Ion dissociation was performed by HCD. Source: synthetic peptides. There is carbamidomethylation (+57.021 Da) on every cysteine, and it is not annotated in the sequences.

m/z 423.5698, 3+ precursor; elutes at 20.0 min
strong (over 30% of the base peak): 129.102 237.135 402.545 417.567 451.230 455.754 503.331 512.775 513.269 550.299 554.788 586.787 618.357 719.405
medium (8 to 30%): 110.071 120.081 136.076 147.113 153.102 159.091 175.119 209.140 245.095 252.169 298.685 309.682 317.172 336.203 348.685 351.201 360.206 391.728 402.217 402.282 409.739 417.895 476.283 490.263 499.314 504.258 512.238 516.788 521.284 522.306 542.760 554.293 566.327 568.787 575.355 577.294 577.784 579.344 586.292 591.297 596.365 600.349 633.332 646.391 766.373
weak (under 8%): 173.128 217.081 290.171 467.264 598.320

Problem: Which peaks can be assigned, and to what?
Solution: 110.071 is H immonium | 129.102 is y1-H2O | 147.113 is y1 | 209.140 is a2 | 217.081 is internal TD | 237.135 is b2 | 252.169 is y4^2+ | 309.682 is y5^2+ | 317.172 is b6-H2O^2+ | 336.203 is b3 | 351.201 is y6-H2O^2+ | 360.206 is y6^2+ | 402.282 is y3 | 409.739 is y7^2+ | 417.567 is parent-H2O^3+ | 417.895 is parent-NH3^3+ | 451.230 is b4 | 503.331 is y4 | 516.788 is y9^2+ | 522.306 is a5 | 550.299 is b5 | 566.327 is y10^2+ | 600.349 is y5-H2O | 618.357 is y5 | 633.332 is b6-H2O | 719.405 is y6 | 766.373 is b7

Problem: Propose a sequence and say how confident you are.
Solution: HVVDVTDTVRK (99%)

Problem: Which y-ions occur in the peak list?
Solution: y1, y3, y4, y5, y6, y7, y9 and y10.